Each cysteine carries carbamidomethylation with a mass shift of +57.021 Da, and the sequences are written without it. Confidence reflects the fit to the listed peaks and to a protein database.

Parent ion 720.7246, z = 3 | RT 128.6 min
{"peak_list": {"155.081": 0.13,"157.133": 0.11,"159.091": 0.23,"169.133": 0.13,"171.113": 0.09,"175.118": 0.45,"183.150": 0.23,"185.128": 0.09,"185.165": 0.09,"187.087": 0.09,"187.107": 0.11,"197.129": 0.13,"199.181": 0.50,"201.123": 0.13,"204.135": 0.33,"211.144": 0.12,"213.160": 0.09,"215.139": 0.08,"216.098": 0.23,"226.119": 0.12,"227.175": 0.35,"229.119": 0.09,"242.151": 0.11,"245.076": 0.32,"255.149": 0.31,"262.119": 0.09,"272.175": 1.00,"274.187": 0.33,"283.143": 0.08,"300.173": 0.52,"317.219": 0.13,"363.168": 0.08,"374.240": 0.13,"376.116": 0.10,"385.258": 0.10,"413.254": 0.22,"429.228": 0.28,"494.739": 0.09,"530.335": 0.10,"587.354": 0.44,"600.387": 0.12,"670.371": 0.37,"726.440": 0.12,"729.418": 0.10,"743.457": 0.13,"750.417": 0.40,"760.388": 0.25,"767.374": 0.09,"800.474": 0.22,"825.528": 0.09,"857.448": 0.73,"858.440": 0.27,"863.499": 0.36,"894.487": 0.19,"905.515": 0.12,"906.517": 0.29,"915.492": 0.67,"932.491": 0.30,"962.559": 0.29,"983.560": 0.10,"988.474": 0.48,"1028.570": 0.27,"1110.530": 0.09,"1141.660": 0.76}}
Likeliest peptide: VSEGGPVTFNPLVLYGGVGLGK (0.90)
Intensity explained: 18%
Bonds covered: 10 of 21
From protein: Chromosomal replication initiator protein DnaA (dnaA, Q5LWV4)
Taxon: Ruegeria pomeroyi
Order not fixed by the main ion series: V1-S2, E3-N10, P11-L12, G17-V18, G21-K22
Marked peaks:
y(2) +GK 204.135
y(3) +L 317.219
y(4) +G 374.240
y(6) +GV 530.335
y(7) +G 587.354
y(8) +Y 750.417
y(9) +L 863.499
y(10) +V 962.559
b(2) +VS 187.107
b(10) 988.474

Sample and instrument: The study's record names Alteromonas macleodii and Ruegeria pomeroyi DSS-3. The sample: strain: DSS-3; material: cells; medium: acetate. Digestion protease: trypsin. Mass spectrometer used: Orbitrap Fusion.